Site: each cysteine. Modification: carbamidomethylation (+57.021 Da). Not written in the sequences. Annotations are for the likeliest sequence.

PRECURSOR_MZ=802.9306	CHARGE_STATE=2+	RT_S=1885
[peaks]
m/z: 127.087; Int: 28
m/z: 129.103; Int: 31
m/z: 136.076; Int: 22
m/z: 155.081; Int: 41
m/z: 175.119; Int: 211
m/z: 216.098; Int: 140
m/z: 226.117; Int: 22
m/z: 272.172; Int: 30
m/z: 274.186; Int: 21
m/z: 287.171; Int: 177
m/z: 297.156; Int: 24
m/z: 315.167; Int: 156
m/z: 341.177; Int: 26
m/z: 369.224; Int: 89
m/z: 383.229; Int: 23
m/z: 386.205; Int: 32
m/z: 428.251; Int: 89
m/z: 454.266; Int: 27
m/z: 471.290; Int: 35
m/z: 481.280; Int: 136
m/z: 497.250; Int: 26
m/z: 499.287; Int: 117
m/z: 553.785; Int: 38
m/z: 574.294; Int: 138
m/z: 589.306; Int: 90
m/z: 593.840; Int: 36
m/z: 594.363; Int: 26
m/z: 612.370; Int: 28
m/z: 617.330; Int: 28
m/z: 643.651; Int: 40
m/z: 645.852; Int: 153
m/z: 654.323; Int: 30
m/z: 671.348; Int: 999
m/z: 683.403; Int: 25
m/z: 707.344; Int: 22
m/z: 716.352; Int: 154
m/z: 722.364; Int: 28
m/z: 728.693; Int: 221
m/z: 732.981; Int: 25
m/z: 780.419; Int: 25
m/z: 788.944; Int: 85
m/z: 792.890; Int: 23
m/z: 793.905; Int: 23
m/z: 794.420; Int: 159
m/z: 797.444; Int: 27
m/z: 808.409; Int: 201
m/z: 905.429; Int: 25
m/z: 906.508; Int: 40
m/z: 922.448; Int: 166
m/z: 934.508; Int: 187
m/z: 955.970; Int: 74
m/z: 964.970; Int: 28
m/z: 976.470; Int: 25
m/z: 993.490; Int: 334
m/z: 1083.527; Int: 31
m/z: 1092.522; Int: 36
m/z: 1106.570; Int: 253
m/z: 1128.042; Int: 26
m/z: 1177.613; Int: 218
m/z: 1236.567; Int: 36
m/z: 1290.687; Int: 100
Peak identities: y1 175.119; y6 574.294; y7 671.348; y8 808.409; y9 922.448; y10 993.490; y10++ 497.250; y11 1106.570; y11++ 553.785; y12 1177.613; y12++ 589.306; y13 1290.687; y13++ 645.852; b3 216.098; b4 315.167; b5 428.251; b6 499.287; b7 612.370; b8 683.403; b9 797.444; b10 934.508; y7-NH3 654.323; y9-NH3 905.429; y10-NH3 976.470; b4-H2O 297.156; b6-H2O 481.280; b7-H2O 594.363; b9-NH3 780.419; a4 287.171; a6 471.290; precursor-NH3++ 794.420
Best match: TGGVLALANHPPSGASR
P(correct): 0.99
PTMs: none
Chemical formula: C68H113N23O22
Precursor mass error: +2.2 ppm
Share of listed intensity explained: 76%
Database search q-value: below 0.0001
Protein's organism: Frankia alni
Measured neutral mass: 1603.847 Da
Residues whose order the peaks leave open: T1-G3, P12-S16

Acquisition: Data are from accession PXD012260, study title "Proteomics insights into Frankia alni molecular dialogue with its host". The sample derives from Frankia alni ACN14a. Experimental condition: strain: ACN14a. Digestion protease: trypsin. For these measurements the instrument was Q Exactive.